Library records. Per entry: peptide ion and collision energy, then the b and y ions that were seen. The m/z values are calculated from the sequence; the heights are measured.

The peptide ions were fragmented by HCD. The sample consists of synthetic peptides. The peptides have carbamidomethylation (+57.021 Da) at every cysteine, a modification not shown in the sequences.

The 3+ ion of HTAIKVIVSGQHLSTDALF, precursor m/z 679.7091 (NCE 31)
166.086 [0.68] [y1],
239.114 [0.18] [b2],
279.170 [0.19] [y2],
310.151 [0.06] [b3],
325.703 [0.02] [b6²⁺],
382.245 [0.06] [b7²⁺],
423.235 [0.11] [b4],
431.779 [0.03] [b8²⁺],
551.330 [0.08] [b5],
636.365 [0.14] [b12²⁺],
650.398 [0.05] [b6],
692.907 [0.16] [b13²⁺],
736.423 [0.07] [b14²⁺],
763.482 [0.05] [b7],
786.946 [0.02] [b15²⁺],
844.460 [0.60] [b16²⁺],
879.979 [1.00] [b17²⁺],
936.521 [0.16] [b18²⁺]

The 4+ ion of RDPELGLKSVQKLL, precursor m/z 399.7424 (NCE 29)
132.102 [0.06] [y1],
245.186 [0.11] [y2],
249.619 [0.03] [b4²⁺],
272.135 [0.55] [b2],
369.188 [0.55] [b3],
373.281 [0.08] [y3],
408.271 [0.12] [y7²⁺],
464.813 [0.06] [y8²⁺],
493.324 [0.37] [y9²⁺],
498.231 [1.00] [b4],
498.777 [0.02] [b9²⁺],
501.340 [0.05] [y4],
549.866 [0.10] [y10²⁺],
600.408 [0.02] [y5],
687.440 [0.09] [y6],
815.535 [0.05] [y7],
985.640 [0.01] [y9]

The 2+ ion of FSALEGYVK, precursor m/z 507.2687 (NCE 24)
147.113 [0.06] [y1],
235.108 [0.45] [b2],
246.181 [0.03] [y2],
306.145 [0.11] [b3],
354.700 [0.01] [y6²⁺],
390.219 [0.03] [y7²⁺],
409.245 [0.02] [y3],
419.229 [0.03] [b4],
433.735 [0.03] [y8²⁺],
466.266 [0.14] [y4],
548.271 [0.02] [b5],
595.309 [0.32] [y5],
605.293 [0.01] [b6],
708.393 [0.37] [y6],
768.356 [0.01] [b7],
779.430 [1.00] [y7],
866.462 [0.56] [y8]

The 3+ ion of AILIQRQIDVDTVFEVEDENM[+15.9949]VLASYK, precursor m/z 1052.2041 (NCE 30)
147.113 [0.68] [y1],
185.128 [0.39] [b2],
298.213 [0.33] [b3],
310.176 [0.58] [y2],
397.208 [1.00] [y3],
468.245 [0.84] [y4],
526.317 [0.26] [b9²⁺],
581.329 [0.56] [y5],
593.276 [0.23] [y10²⁺],
680.398 [0.32] [y6],
683.888 [0.27] [b12²⁺],
827.433 [0.20] [y7],
936.599 [0.33] [b8],
941.476 [0.22] [y8],
1051.626 [0.66] [b9],
1070.519 [0.29] [y9],
1150.694 [0.44] [b10],
1185.546 [0.42] [y10],
1265.721 [0.60] [b11],
1314.588 [0.33] [y11],
1366.769 [0.32] [b12],
1413.657 [0.20] [y12]

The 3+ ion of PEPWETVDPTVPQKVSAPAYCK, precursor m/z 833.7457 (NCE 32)
147.113 [0.15] [y1],
227.103 [0.58] [b2],
307.143 [0.36] [y2],
324.155 [0.09] [b3],
470.207 [0.20] [y3],
624.824 [0.85] [y11²⁺],
638.297 [0.76] [y5],
639.277 [0.33] [b5],
709.334 [0.22] [y6],
773.408 [0.70] [y14²⁺],
796.366 [0.46] [y7],
830.922 [0.19] [y15²⁺],
895.434 [0.40] [y8],
930.980 [0.26] [y17²⁺],
931.470 [0.24] [b17²⁺],
954.420 [0.17] [b8],
995.501 [0.31] [y18²⁺],
1023.529 [0.26] [y9],
1088.541 [0.12] [y19²⁺],
1137.067 [0.17] [y20²⁺],
1248.641 [1.00] [y11],
1251.589 [0.08] [b11],
1545.809 [0.17] [y14]

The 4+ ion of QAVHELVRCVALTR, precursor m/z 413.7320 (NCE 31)
175.119 [0.31] [y1],
195.129 [0.02] [y3²⁺],
200.103 [0.01] [b2],
276.167 [0.47] [y2],
283.140 [0.01] [b5²⁺],
389.251 [0.87] [y3],
438.248 [0.14] [y7²⁺],
451.919 [0.63] [y11³⁺],
460.288 [0.41] [y4],
467.267 [0.01] [b8²⁺],
484.942 [0.07] [y12³⁺],
487.782 [0.43] [y8²⁺],
493.270 [0.10] [b13³⁺],
508.621 [0.05] [y13³⁺],
544.324 [0.68] [y9²⁺],
559.356 [0.05] [y5],
608.845 [1.00] [y10²⁺],
632.335 [0.01] [b11²⁺],
677.375 [0.32] [y11²⁺],
719.387 [0.06] [y6],
726.909 [0.02] [y12²⁺],
739.401 [0.01] [b13²⁺]

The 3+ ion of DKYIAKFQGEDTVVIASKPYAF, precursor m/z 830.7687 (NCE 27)
166.086 [0.31] [y1],
237.123 [0.13] [y2],
244.129 [0.23] [b2],
407.193 [0.18] [b3],
448.747 [0.04] [y8²⁺],
497.239 [0.59] [y4],
520.277 [0.32] [b4],
590.803 [0.05] [b10²⁺],
591.314 [0.25] [b5],
625.334 [0.23] [y5],
648.317 [0.21] [b11²⁺],
698.841 [0.51] [b12²⁺],
712.366 [0.59] [y6],
719.409 [0.10] [b6],
748.375 [0.77] [b13²⁺],
748.885 [0.44] [y14²⁺],
783.404 [1.00] [y7],
797.909 [0.68] [b14²⁺],
854.451 [0.22] [b15²⁺],
866.477 [0.13] [b7],
889.970 [0.10] [b16²⁺],
896.488 [1.00] [y8],
933.486 [0.05] [b17²⁺],
986.015 [0.09] [y18²⁺],
995.556 [0.78] [y9],
997.533 [0.08] [b18²⁺],
1042.557 [0.07] [y19²⁺],
1124.088 [0.14] [y20²⁺],
1127.591 [0.07] [b20²⁺],
1163.110 [0.12] [b21²⁺],
1180.600 [0.05] [b10],
1195.672 [0.04] [y11],
1295.627 [0.05] [b11]

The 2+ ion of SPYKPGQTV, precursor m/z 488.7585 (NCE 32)
118.086 [0.21] [y1],
185.092 [0.51] [b2],
219.134 [0.48] [y2],
315.666 [0.01] [b6²⁺],
347.193 [0.02] [y3],
348.155 [0.19] [b3],
379.695 [0.03] [b7²⁺],
396.716 [0.01] [y7²⁺],
404.214 [0.01] [y4],
430.219 [0.06] [b8²⁺],
445.243 [0.83] [y8²⁺],
476.250 [0.13] [b4],
501.267 [1.00] [y5],
573.303 [0.01] [b5],
629.362 [0.41] [y6],
758.383 [0.24] [b7],
792.425 [0.54] [y7],
859.431 [0.08] [b8],
889.478 [0.05] [y8]